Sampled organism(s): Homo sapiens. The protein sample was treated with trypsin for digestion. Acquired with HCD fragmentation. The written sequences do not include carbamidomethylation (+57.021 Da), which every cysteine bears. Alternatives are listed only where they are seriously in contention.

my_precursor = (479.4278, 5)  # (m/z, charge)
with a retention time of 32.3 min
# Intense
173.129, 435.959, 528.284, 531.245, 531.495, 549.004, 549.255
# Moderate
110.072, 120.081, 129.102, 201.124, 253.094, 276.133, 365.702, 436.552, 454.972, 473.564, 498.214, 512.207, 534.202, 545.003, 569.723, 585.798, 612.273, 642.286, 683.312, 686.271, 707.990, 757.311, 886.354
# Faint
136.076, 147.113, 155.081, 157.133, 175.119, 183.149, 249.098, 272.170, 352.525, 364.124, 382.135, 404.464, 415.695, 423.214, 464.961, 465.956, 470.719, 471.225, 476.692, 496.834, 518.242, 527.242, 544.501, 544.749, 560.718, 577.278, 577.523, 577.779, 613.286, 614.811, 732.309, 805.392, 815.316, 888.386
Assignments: 175.12 is y1, 272.17 is y2, 365.70 is y6 2+, 423.21 is y7 2+, 528.28 is y9 2+, 352.53 is y9 3+, 585.80 is y10 2+, 436.55 is y11 3+, 201.12 is b2, 612.27 is b11 2+, 707.99 is b19 3+, 577.28 is y10-NH3 2+, 173.13 is a2, 364.12 is internal DEH-H2O, 382.14 is internal DEH, 686.27 is internal PDRSDD, 110.07 is imm(H)
First choice: SLAPDRSDDEHDPLDNTSRPR
Reliability: 0.90
Chemical formula: C96H153N33O39; Matched intensity: 39%; Bond coverage: 8 of 20; From protein: Unconventional myosin-XVIIIa (MYO18A, Q92614)